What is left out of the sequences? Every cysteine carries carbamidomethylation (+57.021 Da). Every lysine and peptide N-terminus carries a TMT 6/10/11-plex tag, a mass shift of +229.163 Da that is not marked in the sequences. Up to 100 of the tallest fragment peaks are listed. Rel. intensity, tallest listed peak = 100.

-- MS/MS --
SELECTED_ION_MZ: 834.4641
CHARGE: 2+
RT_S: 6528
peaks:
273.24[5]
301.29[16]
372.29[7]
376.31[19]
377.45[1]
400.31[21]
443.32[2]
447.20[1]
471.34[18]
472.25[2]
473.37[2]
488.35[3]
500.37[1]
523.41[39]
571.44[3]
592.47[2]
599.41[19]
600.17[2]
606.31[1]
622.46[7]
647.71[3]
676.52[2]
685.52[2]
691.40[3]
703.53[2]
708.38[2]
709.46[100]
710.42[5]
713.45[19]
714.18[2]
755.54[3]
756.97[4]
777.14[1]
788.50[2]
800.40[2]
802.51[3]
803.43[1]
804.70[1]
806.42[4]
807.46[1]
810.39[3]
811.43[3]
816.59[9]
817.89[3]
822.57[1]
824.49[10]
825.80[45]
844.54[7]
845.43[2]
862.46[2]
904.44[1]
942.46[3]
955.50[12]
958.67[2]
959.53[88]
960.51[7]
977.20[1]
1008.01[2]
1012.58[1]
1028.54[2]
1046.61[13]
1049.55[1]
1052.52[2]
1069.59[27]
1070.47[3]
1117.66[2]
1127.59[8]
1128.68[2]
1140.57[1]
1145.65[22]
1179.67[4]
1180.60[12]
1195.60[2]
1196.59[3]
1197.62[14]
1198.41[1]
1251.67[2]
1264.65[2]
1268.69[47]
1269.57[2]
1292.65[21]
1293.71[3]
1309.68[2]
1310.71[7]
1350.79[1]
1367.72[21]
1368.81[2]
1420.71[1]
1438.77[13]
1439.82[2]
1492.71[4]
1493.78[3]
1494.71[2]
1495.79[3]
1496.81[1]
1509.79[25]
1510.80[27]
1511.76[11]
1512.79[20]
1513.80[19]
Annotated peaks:
y1	376.31
y2	523.41
y3	622.46
y4	709.46
y5	824.49
y6	955.50
y7	1069.59
y8	1197.62
y9	1268.69
y10	1367.72
b1	301.29
b2	400.31
b3	471.34
b4	599.41
b5	713.45
b6	844.54
b7	959.53
b8	1046.61
b9	1145.65
b10	1292.65
y4-H2O	691.40
y5-H2O	806.42
y7-NH3	1052.52
y8-H2O	1179.67
y8-NH3	1180.60
b7-NH3	942.46
b9-H2O	1127.59
a1	273.24
a2	372.29
a4	571.44
a9	1117.66
a10	1264.65
p-H2O²⁺	825.80
y1 13C	377.45
b3 13C	472.25
y4 13C	710.42
b6 13C	845.43
b7 13C	960.51
y7 13C	1070.47
y9 13C	1269.57
b10 13C	1293.71
y10 13C	1368.81
Suggested sequence: AVAQNMDSVFK [secure, 99%]
Modifications: only the fixed ones | Mass error: +1.1 ppm | Explained intensity: 74% | Bond coverage: 10 of 10 | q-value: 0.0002 | Protein: Rho GTPase-activating protein 4 (ARHGAP4, P98171) | Protein positions: 870-880 | Precursor neutral mass: 1666.914 Da | Order not shown by the fragments: none

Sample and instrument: The sample analysed here came from Homo sapiens. Recorded for this sample: run type: fraction series; strain: Jurkat; material: cells; health: T-cell acute lymphoblastic leukemia cell line; time: 4 hours; tmt channels: vehicle (DMSO) x3, ALV1 1 µM, ALV2 1 µM; fraction: 7. Digest: trypsin. The spectra come from Orbitrap Fusion Lumos, and fragmentation was by CID. Fragments were measured at unit resolution, so match them within 0.5 m/z.